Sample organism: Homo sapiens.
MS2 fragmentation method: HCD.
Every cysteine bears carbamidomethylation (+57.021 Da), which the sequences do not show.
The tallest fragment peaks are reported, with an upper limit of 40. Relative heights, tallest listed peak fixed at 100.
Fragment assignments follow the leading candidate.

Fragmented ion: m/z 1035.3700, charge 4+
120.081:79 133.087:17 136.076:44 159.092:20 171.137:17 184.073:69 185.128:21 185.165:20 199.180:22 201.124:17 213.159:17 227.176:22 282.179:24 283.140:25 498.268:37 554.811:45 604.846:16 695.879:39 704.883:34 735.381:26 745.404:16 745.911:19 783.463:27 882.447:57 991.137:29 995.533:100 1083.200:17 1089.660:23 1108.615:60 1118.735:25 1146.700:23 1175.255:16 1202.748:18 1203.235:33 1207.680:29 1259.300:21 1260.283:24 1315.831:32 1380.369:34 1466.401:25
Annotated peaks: 783.46 = y7, 1089.66 = y19²⁺, 1202.75 = y21²⁺, 1315.83 = y23²⁺, 735.38 = b6, 882.45 = b7, 995.53 = b8, 498.27 = b8²⁺, 1108.62 = b9, 554.81 = b9²⁺, 1207.68 = b10, 704.88 = b12²⁺, 695.88 = b12-H2O²⁺, 745.40 = b13-H2O²⁺, 745.91 = b13-NH3²⁺, 185.17 = IV-CO internal, 199.18 = LI-CO internal, 201.12 = SL internal, 213.16 = IV internal, 227.18 = LI internal, 120.08 = imm F, 136.08 = imm Y
First choice: NRYTSLFLIVNSVILILSVIITILVQHKYPNLVLLD via the M+1 peak (90%)
Elemental formula: C197H326N46O50; Backbone bonds with an ion: 10 of 35